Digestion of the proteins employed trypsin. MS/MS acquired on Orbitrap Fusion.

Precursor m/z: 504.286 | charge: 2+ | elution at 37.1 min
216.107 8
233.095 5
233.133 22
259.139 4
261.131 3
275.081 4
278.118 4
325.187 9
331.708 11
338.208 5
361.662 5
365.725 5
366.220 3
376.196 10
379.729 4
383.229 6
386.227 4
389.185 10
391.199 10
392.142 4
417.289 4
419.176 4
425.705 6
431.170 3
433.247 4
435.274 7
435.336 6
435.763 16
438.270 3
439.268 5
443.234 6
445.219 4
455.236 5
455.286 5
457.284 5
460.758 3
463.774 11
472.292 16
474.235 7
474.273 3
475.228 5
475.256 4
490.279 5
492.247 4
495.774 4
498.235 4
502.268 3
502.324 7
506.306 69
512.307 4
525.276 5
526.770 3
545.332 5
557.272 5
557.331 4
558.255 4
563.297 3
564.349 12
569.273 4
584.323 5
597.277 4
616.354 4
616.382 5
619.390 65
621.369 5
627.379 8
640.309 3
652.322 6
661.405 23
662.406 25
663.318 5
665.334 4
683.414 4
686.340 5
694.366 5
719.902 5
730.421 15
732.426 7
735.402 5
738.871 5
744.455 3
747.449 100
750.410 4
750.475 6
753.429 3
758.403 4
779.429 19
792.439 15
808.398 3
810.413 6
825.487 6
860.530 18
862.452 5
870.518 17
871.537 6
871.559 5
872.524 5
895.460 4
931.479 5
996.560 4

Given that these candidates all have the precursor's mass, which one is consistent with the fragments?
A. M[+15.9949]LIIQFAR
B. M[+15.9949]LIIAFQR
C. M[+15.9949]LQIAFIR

(C)
Matching b and y ions: 3 for A, 3 for B and 7 for C.

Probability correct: 0.99
Labelled peaks:
233.13 a2
325.19 b3-CH4SO
389.19 b3
435.27 y3
438.27 b4-CH4SO
474.27 a4
495.77 precursor-NH3++
502.27 b4
506.31 y4
619.39 y5
730.42 y6-NH3
747.45 y6
860.53 y7